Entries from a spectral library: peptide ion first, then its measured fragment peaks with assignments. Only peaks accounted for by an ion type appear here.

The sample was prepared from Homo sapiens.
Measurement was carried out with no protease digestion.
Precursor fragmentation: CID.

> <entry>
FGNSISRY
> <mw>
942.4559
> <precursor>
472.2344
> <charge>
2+
     Mass rel. int.     label
=============================
  182.082      7.55        y1
  205.098      7.45        b2
  319.141     13.46        b3
  338.185      8.33        y2
  361.189     13.37   y6-18^2
  370.191     10.80      y6^2
  373.187     11.37   b7-17^2
  388.164      7.31     b4-18
  406.168     17.53        b4
  425.214    100.00        y3
  463.231     90.23 precursor-18^2
  463.721     75.10 precursor-17^2
  491.262      6.49        a5
  501.246     19.30     b5-18
  502.236     10.35     b5-17
  519.257      9.58        b5
  538.296     41.89        y4
  625.332     26.86        y5
  739.375     19.60        y6
  762.394     11.85        b7
  796.393     14.06        y7
Confidence: 99%

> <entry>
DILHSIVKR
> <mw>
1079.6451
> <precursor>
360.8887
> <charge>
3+
     Mass rel. int.     label
=============================
  175.120      1.00        y1
  201.124     33.03        a2
  229.118      7.10        b2
  251.150      3.07   int(LH)
  284.853      1.32      y7^3
  301.703      2.48      y5^2
  303.213      1.19        y2
  322.547      7.49      y8^3
  354.886      5.30 precursor-18^3
  370.232      9.71      y6^2
  402.283      1.65        y3
  417.769      7.20   y7-18^2
  426.775    100.00      y7^2
  483.319      1.13      y8^2
  602.399      4.13        y5
Confidence: 99%

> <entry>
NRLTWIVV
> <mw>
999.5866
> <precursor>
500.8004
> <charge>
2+
     Mass rel. int.     label
=============================
  217.154      6.14        y2
  330.241      1.63        y3
  392.728      8.07      b6^2
  433.255      7.77   b7-18^2
  433.750      3.39   b7-17^2
  442.261    100.00      b7^2
  485.283      5.02        b4
  491.803     13.92 precursor-18^2
  516.316      2.58        y4
  671.359      5.90        b5
  784.449     26.03        b6
  883.516     12.17        b7
Confidence: 85%

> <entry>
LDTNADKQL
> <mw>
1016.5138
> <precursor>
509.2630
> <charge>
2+
     Mass rel. int.     label
=============================
  229.117     10.70        b2
  260.159      4.02        y2
  330.166      7.07        b3
  388.255      7.24        y3
  395.207      8.89      y7^2
  402.165      4.72 int(DTNA)
  426.196      6.20     b4-18
  434.711      6.30   b8-18^2
  435.208     22.75   b8-17^2
  443.718     56.69      b8^2
  452.729      7.53      y8^2
  486.262     27.81     y4-17
  500.258    100.00 precursor-18^2
  503.277      9.36        y4
  574.318      8.12        y5
  630.275      8.40        b6
  688.363      6.99        y6
  758.362     13.17        b7
  772.384      6.68     y7-17
  789.409     19.08        y7
  886.430     28.20        b8
  887.422     18.23     y8-17
Confidence: 99%